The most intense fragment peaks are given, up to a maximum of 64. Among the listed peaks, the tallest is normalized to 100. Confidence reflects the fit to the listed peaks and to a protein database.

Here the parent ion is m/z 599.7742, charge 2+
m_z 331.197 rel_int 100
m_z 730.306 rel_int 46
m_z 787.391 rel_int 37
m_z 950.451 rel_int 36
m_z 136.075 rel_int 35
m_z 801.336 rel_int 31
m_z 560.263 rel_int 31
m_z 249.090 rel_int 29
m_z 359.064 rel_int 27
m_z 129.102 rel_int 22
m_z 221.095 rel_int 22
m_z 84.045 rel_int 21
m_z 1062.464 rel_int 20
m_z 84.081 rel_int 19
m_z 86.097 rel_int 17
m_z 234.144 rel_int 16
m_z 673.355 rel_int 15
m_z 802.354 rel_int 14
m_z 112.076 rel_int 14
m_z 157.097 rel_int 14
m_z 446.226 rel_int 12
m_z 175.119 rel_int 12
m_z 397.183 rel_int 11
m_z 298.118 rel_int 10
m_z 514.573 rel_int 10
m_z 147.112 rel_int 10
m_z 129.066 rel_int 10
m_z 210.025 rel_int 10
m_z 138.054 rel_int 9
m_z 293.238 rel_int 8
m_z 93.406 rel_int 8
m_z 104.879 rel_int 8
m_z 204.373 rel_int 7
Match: M[Oxidation]TYNLNDPSK 99%
Molecular formula: C50H79N13O19S | Calculated mass: 1197.5336 Da | Share of listed intensity explained: 58% | Backbone bonds with an ion: 8 of 9 | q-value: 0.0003 | Neutral mass: 1197.534 Da | Order not fixed by the main ion series: M1-T2
Fragment annotation:
m/z 84.081: imm K-NH3
m/z 86.097: imm L/I
m/z 129.102: y(1)-H2O
m/z 136.075: imm Y
m/z 147.112: y(1)
m/z 221.095: a(2)
m/z 234.144: y(2)
m/z 249.090: b(2)
m/z 331.197: y(3)
m/z 446.226: y(4)
m/z 560.263: y(5)
m/z 673.355: y(6)
m/z 787.391: y(7)
m/z 950.451: y(8)

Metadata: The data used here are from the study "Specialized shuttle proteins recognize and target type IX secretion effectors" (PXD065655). The specimen is from Flavobacterium johnsoniae. Sample details: strain: CJ1827 (streptomycin-resistant derivative of ATCC 17061); material: cell lysate; medium: Casitone Yeast Extract (CYE); extract: anti-GFP co-immunoprecipitation after DSSO cross-linking. Peptides were produced with trypsin as the protease. Recorded on Q Exactive Plus. The peak lists were processed by MaxQuant, which moves fragments of known charge to their 1+ m/z.